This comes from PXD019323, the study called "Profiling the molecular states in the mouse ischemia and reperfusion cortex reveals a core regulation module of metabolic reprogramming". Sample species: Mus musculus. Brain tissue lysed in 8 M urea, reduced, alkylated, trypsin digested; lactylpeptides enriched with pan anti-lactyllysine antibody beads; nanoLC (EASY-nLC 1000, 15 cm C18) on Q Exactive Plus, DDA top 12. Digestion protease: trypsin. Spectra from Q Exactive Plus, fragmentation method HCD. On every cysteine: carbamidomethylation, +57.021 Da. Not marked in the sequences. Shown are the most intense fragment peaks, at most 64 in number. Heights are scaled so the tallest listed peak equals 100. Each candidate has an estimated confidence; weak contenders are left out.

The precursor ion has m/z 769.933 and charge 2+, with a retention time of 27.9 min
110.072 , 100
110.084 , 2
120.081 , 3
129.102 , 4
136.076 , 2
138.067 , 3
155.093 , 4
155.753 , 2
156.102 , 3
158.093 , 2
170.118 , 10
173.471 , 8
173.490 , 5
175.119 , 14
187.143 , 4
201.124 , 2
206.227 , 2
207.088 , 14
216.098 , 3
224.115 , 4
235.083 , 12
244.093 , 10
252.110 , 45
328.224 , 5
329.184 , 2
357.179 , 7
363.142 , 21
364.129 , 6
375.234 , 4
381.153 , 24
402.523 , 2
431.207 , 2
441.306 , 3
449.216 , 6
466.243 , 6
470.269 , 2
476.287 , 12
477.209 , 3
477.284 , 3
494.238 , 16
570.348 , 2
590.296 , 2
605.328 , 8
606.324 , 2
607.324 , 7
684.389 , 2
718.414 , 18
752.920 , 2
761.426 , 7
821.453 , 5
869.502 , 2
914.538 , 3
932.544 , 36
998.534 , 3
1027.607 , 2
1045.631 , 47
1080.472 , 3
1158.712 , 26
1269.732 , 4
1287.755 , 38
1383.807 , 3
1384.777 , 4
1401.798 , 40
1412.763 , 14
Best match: HNEIIK(hib)LETSIR 90%
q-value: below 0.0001; From protein: Syntaxin-1B (Stx1b, P61264); Residues: 198-209; Species: Mus musculus
Matched peaks: 175.119 = y1 | 375.234 = y3 | 476.287 = y4 | 605.328 = y5 | 718.414 = y6 | 932.544 = y7 | 1045.631 = y8 | 1158.712 = y9 | 1287.755 = y10 | 1401.798 = y11 | 252.110 = b2 | 381.153 = b3 | 494.238 = b4 | 607.324 = b5 | 821.453 = b6 | 158.093 = y1-NH3 | 914.538 = y7-H2O | 1384.777 = y11-NH3 | 235.083 = b2-NH3 | 363.142 = b3-H2O | 364.129 = b3-NH3 | 477.209 = b4-NH3 | 590.296 = b5-NH3 | 224.115 = a2 | 466.243 = a4 | 761.426 = parent-NH3++ | 201.124 = int(SI) | 216.098 = int(NE-CO) | 244.093 = int(NE) | 328.224 = int(IK(hib)) | 357.179 = int(NEI) | 441.306 = int(IIK(hib)) | 570.348 = int(EIIK(hib)) | 110.072 = immonium H